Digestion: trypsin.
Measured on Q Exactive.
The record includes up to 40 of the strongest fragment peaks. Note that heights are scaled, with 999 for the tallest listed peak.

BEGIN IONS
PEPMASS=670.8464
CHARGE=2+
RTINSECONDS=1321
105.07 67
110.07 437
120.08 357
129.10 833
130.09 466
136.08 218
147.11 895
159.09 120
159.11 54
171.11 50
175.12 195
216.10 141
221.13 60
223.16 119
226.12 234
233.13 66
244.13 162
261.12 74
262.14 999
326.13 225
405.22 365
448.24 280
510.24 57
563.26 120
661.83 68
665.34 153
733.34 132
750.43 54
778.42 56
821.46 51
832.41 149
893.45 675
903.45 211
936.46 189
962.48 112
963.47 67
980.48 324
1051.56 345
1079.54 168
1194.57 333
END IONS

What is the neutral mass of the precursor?
1339.678 Da; that is (m/z − 1.00728) times 2.

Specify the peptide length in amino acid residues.
11 amino acid residues.

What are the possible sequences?
  FTRPYIDSVDK: 99%

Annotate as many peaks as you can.
147.11 y1
262.14 y2
448.24 y4
563.26 y5
936.46 y8
405.22 b3
665.34 b5
778.42 b6
893.45 b7
980.48 b8
1079.54 b9
1194.57 b10
129.10 y1-H2O
130.09 y1-NH3
244.13 y2-H2O
962.48 b8-H2O
221.13 a2
750.43 a6
1051.56 a9
661.83 prec-H2O++
233.13 internal PY-CO
261.12 internal PY
120.08 imm. F
136.08 imm. Y

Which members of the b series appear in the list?
b3, b5, b6, b7, b8, b9 and b10.

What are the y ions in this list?
y1, y2, y4, y5 and y8.